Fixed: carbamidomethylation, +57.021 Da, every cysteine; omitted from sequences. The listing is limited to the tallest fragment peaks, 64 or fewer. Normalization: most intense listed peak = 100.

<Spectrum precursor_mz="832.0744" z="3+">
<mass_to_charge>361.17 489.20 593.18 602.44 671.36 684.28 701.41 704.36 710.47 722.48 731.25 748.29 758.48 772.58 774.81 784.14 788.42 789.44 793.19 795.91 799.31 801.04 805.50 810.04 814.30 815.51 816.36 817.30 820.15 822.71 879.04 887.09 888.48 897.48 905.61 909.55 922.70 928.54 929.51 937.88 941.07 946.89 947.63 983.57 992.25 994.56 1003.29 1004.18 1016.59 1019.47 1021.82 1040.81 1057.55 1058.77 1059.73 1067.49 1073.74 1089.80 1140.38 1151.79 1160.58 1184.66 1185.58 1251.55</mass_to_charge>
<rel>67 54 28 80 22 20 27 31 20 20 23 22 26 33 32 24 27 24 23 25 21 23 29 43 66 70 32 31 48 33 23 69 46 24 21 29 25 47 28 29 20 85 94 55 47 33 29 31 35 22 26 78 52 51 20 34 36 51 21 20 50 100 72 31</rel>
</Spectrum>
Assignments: {"361.17": "y3", "489.20": "y4", "602.44": "y5", "684.28": "y6-NH3", "701.41": "y6", "704.36": "b7-H2O", "710.47": "b14-H2O^2", "722.48": "b7", "774.81": "b15-H2O^2", "784.14": "b15^2", "815.51": "y7", "816.36": "y7 13C", "887.09": "y16^2", "888.48": "b17-H2O^2", "897.48": "b17^2", "922.70": "y17^2", "928.54": "y8", "929.51": "y8 13C", "946.89": "b18^2", "1016.59": "y19^2", "1057.55": "y9", "1067.49": "b20^2", "1151.79": "b22-H2O^2", "1160.58": "b22^2", "1251.55": "b12"}
Possible identities:
* SEVFSTAADNQTSVEINVLQGER - 99%
Molecular formula: C104H168N30O41
Explained intensity: 42%
Bonds covered: 12 of 22
Order taken from the database: S1-F4, S5-T6, A8-T12, S13-V14, G21-E22

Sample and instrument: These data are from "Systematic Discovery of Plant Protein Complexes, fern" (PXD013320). The specimen is from Ceratopteris richardii. Sample details: run type: fraction series; material: frond extract; extract: native extract, size exclusion chromatography. Proteolysis: trypsin. The instrument in this experiment was Orbitrap Fusion. Fragment m/z values are accurate only to about 0.5.